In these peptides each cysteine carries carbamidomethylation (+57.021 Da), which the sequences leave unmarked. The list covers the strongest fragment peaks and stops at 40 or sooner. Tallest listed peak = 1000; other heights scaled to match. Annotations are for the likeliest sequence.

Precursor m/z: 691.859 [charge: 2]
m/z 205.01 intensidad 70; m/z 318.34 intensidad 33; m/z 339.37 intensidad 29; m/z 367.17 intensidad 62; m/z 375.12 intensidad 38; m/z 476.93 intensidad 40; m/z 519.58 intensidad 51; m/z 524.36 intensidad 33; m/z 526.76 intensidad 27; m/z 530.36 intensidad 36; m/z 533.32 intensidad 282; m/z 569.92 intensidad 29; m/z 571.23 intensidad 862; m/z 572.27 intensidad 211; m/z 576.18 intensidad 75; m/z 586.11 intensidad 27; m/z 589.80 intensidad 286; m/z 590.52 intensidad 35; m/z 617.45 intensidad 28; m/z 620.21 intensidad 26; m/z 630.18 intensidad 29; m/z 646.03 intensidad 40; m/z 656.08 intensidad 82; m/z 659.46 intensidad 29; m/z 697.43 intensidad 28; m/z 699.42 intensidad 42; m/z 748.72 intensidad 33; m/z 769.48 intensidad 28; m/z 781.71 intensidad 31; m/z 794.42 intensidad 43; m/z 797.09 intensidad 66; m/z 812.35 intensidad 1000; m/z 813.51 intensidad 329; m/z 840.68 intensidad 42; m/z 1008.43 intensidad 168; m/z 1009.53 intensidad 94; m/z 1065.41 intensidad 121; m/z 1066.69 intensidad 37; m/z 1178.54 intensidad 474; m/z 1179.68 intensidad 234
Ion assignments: y1 (205.01) | y3 (375.12) | b10++ (533.32) | y10++ (569.92) | y5 (571.23) | y5 isotope (572.27) | b5 (586.11) | b11++ (589.80) | b7-H2O (794.42) | b7 (812.35) | b7 isotope (813.51) | b9 (1008.43) | b9 isotope (1009.53) | b10 (1065.41) | b11 (1178.54) | b11 isotope (1179.68)
Ranked matches:
1) DEGFHLLPVGLW | 0.99
Mods: none; Theoretical neutral mass: 1381.7030 Da; Intensity explained: 82%; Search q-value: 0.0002; Protein's organism: Schizosaccharomyces pombe

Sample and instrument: The sample was obtained from Schizosaccharomyces pombe OY26. Sample details: strain: oy26; material: whole cell lysate; extract: in-gel digest with AspN. Enzyme used for proteolysis: Asp-N. Data were collected with CID fragmentation on LTQ Orbitrap Elite. The fragment scans are low resolution (about ±0.5 m/z).